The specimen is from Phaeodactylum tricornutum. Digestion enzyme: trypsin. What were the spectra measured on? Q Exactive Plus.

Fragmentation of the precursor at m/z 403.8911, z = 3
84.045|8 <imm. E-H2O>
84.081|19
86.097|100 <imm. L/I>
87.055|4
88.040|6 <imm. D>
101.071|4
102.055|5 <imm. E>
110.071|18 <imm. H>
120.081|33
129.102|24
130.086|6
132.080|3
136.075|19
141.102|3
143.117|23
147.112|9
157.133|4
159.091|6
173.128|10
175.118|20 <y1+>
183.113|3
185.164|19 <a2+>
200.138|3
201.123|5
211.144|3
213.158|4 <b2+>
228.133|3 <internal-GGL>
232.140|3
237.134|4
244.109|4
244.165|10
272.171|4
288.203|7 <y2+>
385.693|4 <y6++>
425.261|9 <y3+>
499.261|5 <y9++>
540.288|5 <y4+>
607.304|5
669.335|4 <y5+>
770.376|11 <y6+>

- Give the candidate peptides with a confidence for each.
  LVGGLTEDHLR
Assignment confidence: 0.99
Close rivals: none

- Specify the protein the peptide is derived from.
  Uncharacterized protein (PTTT1_LOCUS16077, A0A8J9S2Z0), residues 11 to 21.